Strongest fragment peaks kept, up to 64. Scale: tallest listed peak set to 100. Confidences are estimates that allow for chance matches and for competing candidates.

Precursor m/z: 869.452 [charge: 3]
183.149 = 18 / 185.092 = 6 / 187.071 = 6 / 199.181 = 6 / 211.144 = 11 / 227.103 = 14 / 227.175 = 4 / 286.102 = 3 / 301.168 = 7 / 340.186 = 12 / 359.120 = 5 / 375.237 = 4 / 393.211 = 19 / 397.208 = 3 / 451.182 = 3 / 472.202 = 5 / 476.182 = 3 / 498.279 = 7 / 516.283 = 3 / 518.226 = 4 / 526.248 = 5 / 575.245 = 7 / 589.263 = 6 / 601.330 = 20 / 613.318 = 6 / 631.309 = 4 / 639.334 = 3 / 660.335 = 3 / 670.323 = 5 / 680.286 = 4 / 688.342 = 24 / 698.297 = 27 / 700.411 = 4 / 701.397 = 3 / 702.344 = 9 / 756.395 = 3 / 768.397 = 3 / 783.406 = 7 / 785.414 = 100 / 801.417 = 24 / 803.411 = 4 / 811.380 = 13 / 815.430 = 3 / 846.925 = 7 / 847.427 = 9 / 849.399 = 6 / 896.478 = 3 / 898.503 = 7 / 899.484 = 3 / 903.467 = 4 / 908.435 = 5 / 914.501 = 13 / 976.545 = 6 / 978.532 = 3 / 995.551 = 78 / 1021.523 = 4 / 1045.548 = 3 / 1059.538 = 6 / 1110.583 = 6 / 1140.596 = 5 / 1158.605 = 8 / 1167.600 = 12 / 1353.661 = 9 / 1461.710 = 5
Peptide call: IIGDTMAVLPELGEGDPLPSPESLR
Est. probability: 0.99
PTMs: none | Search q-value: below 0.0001 | Species: Ectocarpus siliculosus | Stretches of unproven order: G3-M6, P10-E11, G13-E14, P19-S20, P21-E22, S23-R25
Annotation:
| m/z | ion |
|---|---|
| 785.414 | y7 |
| 995.551 | y9 |
| 801.417 | b8 |
| 601.330 | y5 |
| 393.211 | y7^2 |
| 183.149 | int. LP-CO |
| 227.103 | int. PE |
| 914.501 | b9 |
| 340.186 | int. LPE |
| 1167.600 | y11 |
| 211.144 | int. LP |
| 1353.661 | y13 |
| 702.344 | b7 |
| 847.427 | y16^2 M+1 |
| 498.279 | y9^2 |
| 898.503 | y8 |
| 846.925 | y16^2 |
| 783.406 | b8-H2O |
| 301.168 | y5^2 |
| 199.181 | a2 |
| 185.092 | int. PS |
| 187.071 | int. GE |
| 1110.583 | y10 |
| 1140.596 | b11 |
| 526.248 | int. PELGE |
| 359.120 | int. GEGD |
| 375.237 | y3 |
| 903.467 | y17^2 |
| 631.309 | b6 |
| 227.175 | b2 |
| 397.208 | int. PELG |
| 978.532 | y9-NH3 |

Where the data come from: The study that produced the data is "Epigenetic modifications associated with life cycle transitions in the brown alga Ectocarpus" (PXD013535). The sample analysed here came from Ectocarpus siliculosus. Conditions of this sample: strain: Ec32; material: histones from isolated nuclei; extract: acid-extracted histones, SDS-PAGE gel band, protease digest. The sample was digested using trypsin. The instrument was Q Exactive HF-X, and the fragmentation method was HCD.